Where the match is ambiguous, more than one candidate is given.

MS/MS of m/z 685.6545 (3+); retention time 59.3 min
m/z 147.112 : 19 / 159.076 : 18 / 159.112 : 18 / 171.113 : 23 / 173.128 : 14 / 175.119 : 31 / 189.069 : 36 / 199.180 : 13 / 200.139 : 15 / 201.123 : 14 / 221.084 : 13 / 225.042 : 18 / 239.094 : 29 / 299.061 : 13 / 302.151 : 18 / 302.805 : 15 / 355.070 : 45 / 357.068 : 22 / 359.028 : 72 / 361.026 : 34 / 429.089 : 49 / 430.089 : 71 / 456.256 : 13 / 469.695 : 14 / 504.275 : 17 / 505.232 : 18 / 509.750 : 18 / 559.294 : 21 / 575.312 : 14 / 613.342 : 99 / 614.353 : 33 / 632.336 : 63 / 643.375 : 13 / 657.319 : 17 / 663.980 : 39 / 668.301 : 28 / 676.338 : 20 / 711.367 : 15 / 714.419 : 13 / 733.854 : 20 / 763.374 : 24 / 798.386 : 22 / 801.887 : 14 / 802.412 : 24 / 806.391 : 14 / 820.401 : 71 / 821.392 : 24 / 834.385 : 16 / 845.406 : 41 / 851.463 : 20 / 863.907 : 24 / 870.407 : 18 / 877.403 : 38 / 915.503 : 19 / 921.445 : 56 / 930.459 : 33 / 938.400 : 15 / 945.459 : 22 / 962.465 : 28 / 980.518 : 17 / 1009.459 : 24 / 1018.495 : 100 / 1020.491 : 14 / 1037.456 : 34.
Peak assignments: y1 at 175.119, b2 at 189.069, b3 at 302.151, b8 2+ at 469.695, y4 at 504.275, y10 2+ at 509.750, y11 2+ at 559.294, y5 at 575.312, y6 at 632.336, y7 at 763.374, y8 at 820.401, y16-CH4SO 2+ at 845.406, y16 2+ at 877.403, y9 at 921.445, y18-CH4SO 2+ at 930.459, b8 at 938.400, y18 2+ at 962.465, a9 at 1009.459, y10 at 1018.495, b9 at 1037.456
Rank 1: MGLSM(ox)DRMVPTGMGASLER (prob. 60%) / MGLSMDRM(ox)VPTGMGASLER (prob. 40%)
Protein match: Heterogeneous nuclear ribonucleoprotein M (Hnrnpm, Q9D0E1)
Residues: 524-542
Organism: Mus musculus
Measured neutral mass: 2053.942 Da

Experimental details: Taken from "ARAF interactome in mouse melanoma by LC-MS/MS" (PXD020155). Sample origin: Mus musculus. Sample details: strain: NRAS-mutated mouse melanoma cells; material: cultured melanoma cells; medium: HAM F-12 with 10% fetal bovine serum; extract: anti-ARAF immunoprecipitation, on-bead tryptic digest. The digest was prepared with trypsin. Tandem mass spectra were obtained on Q Exactive HF-X by means of HCD fragmentation.